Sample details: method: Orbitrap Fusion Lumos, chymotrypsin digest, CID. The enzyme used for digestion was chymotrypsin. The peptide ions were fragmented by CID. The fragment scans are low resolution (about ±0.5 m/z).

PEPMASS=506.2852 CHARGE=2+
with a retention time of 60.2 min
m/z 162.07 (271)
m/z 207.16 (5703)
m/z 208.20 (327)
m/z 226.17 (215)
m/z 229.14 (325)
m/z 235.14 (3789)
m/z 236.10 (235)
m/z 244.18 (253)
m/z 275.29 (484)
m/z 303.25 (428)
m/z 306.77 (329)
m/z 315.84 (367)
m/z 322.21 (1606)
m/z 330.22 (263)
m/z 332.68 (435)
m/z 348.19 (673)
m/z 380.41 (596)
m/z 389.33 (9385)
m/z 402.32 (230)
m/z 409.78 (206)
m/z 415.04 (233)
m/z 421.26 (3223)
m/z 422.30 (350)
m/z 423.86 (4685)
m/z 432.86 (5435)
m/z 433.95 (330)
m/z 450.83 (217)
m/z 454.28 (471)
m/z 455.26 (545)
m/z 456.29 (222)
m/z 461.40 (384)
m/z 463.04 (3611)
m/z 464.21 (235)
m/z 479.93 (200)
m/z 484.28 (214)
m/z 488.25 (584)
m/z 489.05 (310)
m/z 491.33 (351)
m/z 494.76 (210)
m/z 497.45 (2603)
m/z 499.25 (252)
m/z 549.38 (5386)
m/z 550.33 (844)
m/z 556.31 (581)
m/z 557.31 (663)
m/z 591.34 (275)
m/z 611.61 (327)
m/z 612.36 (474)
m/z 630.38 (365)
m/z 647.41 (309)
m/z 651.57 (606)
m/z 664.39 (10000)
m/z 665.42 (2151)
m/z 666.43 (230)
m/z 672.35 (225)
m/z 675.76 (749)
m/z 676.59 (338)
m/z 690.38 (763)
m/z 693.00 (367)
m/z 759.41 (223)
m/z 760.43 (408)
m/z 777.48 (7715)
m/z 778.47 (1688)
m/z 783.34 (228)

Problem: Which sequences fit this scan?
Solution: SFIDKVRF [99%]

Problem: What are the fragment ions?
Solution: 322.21 y2, 421.26 y3, 549.38 y4, 664.39 y5, 777.48 y6, 389.33 y6^2+, 463.04 y7^2+, 235.14 b2, 348.19 b3, 591.34 b5, 690.38 b6, 423.86 b7^2+, 647.41 y5-NH3, 759.41 y6-H2O, 760.43 y6-NH3, 330.22 b3-H2O, 672.35 b6-H2O, 207.16 a2, 497.45 precursor-H2O^2+, 422.30 y3 isotope, 550.33 y4 isotope, 665.42 y5 isotope, 778.47 y6 isotope

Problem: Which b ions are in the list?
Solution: b2, b3, b5, b6 and b7.

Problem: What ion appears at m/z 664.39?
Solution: m/z 664.39 is assigned as y5, that is, the last 5 residues (DKVRF), charge 1+.

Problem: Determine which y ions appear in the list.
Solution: y2, y3, y4, y5, y6 and y7.